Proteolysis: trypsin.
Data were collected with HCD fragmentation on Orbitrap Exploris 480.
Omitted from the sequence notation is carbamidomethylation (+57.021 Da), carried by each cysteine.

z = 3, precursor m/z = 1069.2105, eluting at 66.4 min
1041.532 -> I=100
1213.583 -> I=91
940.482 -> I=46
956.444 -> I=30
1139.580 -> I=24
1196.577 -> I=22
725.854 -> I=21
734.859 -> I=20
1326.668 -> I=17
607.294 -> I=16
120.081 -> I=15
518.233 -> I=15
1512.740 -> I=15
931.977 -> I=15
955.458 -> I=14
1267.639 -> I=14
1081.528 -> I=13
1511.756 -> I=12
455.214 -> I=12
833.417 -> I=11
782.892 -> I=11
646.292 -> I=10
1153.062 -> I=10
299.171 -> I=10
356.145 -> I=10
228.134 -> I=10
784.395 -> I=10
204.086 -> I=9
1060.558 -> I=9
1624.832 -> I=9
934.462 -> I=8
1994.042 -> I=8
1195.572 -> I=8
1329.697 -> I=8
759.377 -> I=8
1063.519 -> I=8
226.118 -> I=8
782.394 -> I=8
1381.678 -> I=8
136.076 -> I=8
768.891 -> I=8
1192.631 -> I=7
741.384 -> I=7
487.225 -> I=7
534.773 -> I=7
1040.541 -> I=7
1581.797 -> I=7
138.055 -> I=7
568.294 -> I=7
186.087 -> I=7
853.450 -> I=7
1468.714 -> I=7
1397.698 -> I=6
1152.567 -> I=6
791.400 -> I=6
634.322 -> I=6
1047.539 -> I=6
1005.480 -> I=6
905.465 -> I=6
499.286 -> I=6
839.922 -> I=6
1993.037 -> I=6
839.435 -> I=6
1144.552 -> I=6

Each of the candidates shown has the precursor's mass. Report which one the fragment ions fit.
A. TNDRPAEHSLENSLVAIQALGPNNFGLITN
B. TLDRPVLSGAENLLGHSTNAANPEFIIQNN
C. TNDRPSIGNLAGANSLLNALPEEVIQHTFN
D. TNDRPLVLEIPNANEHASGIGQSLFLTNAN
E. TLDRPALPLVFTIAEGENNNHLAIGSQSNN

C fits best. The matched b and y ions number 1 for A, 0 for B, 23 for C, 1 for D and 0 for E.

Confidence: very high
Ions assigned: 120.081 is immonium F, 186.087 is internal AN, 228.134 is internal NL, 299.171 is internal NLA, 356.145 is internal PEE, 455.214 is internal PEEV, 487.225 is b4, 518.233 is y4, 534.773 is b10^2, 568.294 is internal PEEVI, 607.294 is y10^2, 634.322 is b13^2, 646.292 is y5, 725.854 is b15-18^2, 734.859 is b15^2, 759.377 is y6, 782.394 is b16-18^2, 782.892 is b16-17^2, 784.395 is b7, 791.400 is b16^2, 839.435 is b17-17^2, 931.977 is b19-17^2, 940.482 is b19^2, 955.458 is b9, 1139.580 is b11, 1195.572 is y10-18, 1213.583 is y10, 1267.639 is b13, 1326.668 is y11, 1381.678 is b14, 1397.698 is y12, 1468.714 is b15, 1511.756 is y13, 1581.797 is b16, 1624.832 is y14, 1993.037 is b20, 1994.042 is b20+i